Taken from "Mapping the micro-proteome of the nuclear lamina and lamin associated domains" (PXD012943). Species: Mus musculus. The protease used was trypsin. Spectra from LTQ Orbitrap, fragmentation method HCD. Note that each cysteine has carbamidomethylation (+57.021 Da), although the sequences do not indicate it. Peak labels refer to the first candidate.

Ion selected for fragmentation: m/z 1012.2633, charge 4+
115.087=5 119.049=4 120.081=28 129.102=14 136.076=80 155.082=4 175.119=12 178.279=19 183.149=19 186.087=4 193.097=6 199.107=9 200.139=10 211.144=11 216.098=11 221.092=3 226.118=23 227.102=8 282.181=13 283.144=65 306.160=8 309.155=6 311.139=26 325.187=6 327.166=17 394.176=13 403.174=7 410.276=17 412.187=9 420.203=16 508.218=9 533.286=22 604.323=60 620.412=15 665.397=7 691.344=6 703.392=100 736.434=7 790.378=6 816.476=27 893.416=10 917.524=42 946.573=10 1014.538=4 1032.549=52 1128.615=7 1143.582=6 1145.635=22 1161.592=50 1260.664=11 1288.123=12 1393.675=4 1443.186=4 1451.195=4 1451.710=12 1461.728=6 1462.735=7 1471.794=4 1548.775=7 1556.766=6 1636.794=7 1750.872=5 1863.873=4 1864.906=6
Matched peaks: 175.119 is y1 +R, 306.160 is y2 +M, 420.203 is y3 +N, 533.286 is y4 +L, 604.323 is y5 +A, 703.392 is y6 +V, 816.476 is y7 +I, 917.524 is y8 +T, 1161.592 is y10 +ED, 1260.664 is y11 +V, 1461.728 is y13 +SN, 1548.775 is y14 +S, 1863.873 is y17 +NNS, 1288.123 is y24^2, 1451.195 is y27^2 +PQT, 311.139 is b2 +FY, 412.187 is b3 +T, 1032.549 is b9, 1145.635 is b10 +I, 1471.794 is b13 +PQT, 403.174 is y3-17, 1143.582 is y10-18, 394.176 is b3-18, 508.218 is b4-18, 790.378 is b7-17, 1014.538 is b9-18, 1128.615 is b10-17, 283.144 is a2, 183.149 is internal PI-28, 199.107 is internal TP, 200.139 is internal AK, 211.144 is internal PI, 216.098 is internal TN, 226.118 is internal PQ, 227.102 is internal PE, 282.181 is internal PIA, 309.155 is internal PQT-18, 325.187 is internal NPI, 327.166 is internal PQT, 410.276 is internal PIAK, 620.412 is internal PIAKPI, 120.081 is F immonium, 136.076 is Y immonium, 1462.735 is y13 isotope
Peptide candidates: {"FYTNPIAKPIPQTPESVGNKNNSSSNVEDTIVALNMR": 0.99}
Modifications: none
Matched intensity: 86%
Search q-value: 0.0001
Source protein: Nuclear pore complex protein Nup98-Nup96 (Nup98, Q6PFD9)
Position in protein: 658-694
Protein's organism: Mus musculus
Residues whose order the peaks leave open: F1-Y2, N4-P9, P11-T13, P14-K20, N21-S23, S25-N26, E28-D29